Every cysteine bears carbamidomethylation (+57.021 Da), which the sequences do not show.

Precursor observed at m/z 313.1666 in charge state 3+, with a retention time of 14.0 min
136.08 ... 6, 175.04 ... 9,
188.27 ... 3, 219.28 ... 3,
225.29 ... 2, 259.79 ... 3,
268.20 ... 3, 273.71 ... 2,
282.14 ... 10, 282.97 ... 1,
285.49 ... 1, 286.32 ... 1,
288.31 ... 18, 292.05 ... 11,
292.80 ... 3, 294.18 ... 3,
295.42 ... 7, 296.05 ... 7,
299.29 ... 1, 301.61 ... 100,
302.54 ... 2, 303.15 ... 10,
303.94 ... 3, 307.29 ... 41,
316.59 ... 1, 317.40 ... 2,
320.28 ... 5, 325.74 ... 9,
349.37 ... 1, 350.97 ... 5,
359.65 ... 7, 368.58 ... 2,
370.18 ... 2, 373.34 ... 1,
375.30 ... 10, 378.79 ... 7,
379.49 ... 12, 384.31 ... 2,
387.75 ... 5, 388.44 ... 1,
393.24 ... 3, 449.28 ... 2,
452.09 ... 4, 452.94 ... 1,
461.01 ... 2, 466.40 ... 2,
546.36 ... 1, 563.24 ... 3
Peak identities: 175.04 (y1 +R), 288.31 (y2 +L), 375.30 (y3 +S), 387.75 (y6++ +REN), 320.28 (b2 +YR), 449.28 (b3 +E), 563.24 (b4 +N), 282.14 (b4++), 325.74 (b5++ +S), 303.15 (b2-NH3), 292.05 (a2), 307.29 (prec-H2O+++)
Possible peptides: {"YRENSLR": "almost certain, 99%"}
PTMs: none | Formula: C39H64N14O13 | Calculated mass: 936.4777 Da | Error: +0.3 ppm | Share of listed intensity explained: 39% | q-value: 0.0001 | Measured neutral mass: 936.478 Da | Stretches of unproven order: none

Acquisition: The origin of the sample is Verticillium longisporum. Sample details: strain: Vl43; material: culture supernatant (exoproteome); medium: simulated xylem medium; time: 4 days in test medium after 4 days pre-culture. Proteins were cut into peptides with trypsin. Spectra were recorded on LTQ Orbitrap Velos using CID fragmentation. Fragments were measured at unit resolution, so match them within 0.5 m/z.